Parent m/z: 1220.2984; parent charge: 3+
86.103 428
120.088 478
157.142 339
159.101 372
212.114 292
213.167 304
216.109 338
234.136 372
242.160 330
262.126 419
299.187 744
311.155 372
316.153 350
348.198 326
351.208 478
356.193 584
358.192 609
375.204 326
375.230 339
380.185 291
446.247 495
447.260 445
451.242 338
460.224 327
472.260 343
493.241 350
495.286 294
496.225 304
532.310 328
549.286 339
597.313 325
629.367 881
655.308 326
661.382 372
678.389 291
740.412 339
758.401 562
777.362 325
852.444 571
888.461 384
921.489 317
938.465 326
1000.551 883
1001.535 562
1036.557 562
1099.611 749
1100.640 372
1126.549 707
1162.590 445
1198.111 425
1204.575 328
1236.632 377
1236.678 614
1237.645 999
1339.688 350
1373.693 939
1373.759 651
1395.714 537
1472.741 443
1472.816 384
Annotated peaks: 629.367 y5, 758.401 y6 +E, 1000.551 y8 +LE, 1099.611 y9 +V, 1236.678 y10 +H, 1472.816 y12 +VH, 938.465 y15^2+ +GWC(cam), 1126.549 y19^2+, 1395.714 y25^2+, 446.247 b4, 740.412 y6-H2O, 852.444 b7-NH3, 1036.557 b9-NH3, 356.193 int VQQ, 375.204 int LNF
First choice: ALNFLFYLALVAAAAFSGWC(cam)VHHVLEEVQQVR
Reliability: 90%
Other contenders: none close
Modifications: carbamidomethylation on C20; Formula: C172H256N44O43S; Theoretical neutral mass: 3657.8919 Da; Precursor error: -5.1 ppm; Bond coverage: 10 of 31; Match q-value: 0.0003; Stretches of unproven order: A1-F4, L5-Y7, L8-A13, A14-S17, G18-C20, V21-H22, L25-E26, V28-R32

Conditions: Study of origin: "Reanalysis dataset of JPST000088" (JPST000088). The sample under study is from Homo sapiens. Enzyme used for proteolysis: trypsin. Mass spectrometer: TripleTOF 5600.